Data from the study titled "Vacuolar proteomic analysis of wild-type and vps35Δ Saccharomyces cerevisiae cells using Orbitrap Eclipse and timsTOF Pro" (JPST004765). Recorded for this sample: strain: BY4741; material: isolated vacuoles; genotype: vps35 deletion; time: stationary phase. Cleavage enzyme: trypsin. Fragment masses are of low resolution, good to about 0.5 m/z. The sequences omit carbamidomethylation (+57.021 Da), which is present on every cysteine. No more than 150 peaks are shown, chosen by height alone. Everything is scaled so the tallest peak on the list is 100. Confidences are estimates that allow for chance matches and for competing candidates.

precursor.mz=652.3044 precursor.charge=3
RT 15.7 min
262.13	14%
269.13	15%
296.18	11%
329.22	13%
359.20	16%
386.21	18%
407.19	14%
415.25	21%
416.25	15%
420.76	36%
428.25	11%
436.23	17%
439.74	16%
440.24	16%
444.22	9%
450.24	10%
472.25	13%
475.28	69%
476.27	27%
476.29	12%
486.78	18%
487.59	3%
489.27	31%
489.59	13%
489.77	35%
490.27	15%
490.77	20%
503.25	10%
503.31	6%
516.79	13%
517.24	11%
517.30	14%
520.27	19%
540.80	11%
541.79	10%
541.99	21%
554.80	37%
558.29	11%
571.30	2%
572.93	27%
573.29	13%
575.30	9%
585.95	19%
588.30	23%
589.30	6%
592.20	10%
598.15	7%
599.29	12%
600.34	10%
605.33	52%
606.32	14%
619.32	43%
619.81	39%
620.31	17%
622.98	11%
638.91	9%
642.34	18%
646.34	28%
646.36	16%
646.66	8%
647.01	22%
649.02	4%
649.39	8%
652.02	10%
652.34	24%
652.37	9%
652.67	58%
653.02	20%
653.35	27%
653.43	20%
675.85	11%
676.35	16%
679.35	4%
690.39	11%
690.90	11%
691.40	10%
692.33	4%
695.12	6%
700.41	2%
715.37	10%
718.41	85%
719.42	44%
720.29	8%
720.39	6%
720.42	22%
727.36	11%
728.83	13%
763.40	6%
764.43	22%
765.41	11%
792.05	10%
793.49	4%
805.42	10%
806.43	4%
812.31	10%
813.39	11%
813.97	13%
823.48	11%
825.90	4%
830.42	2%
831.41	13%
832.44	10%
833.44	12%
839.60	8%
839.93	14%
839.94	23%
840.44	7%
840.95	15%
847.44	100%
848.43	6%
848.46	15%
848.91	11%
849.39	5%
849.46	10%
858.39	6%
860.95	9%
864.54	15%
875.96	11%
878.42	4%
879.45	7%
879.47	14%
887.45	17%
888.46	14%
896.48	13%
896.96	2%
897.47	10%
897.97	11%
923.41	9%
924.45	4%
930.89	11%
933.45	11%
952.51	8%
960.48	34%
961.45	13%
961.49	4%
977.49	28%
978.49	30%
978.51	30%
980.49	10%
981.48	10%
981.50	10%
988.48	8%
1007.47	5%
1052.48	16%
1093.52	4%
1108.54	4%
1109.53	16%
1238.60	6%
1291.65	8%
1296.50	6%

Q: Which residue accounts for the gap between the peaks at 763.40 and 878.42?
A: Here the gap is 115.02, a match for aspartate (D) with its residue mass of 115.03.

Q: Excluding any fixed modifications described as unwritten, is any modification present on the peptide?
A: No, none to report.

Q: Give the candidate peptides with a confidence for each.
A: YNELKDDVMELENTNK
Match confidence: 99%

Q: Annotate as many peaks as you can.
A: 407.19 is b3+, 439.74 is b7++, 476.27 is y4+, 489.27 is b8++, 503.25 is b4-NH3+, 520.27 is b4+, 554.80 is b9++, 605.33 is y5+, 606.32 is y5+ 13C, 619.32 is b10++, 675.85 is b11++, 700.41 is y6-H2O+, 718.41 is y6+, 719.42 is y6+ 13C, 763.40 is b6+, 847.44 is y7+, 848.43 is y7+ 13C, 878.42 is b7+, 977.49 is b8+, 978.49 is y8+, 1108.54 is b9+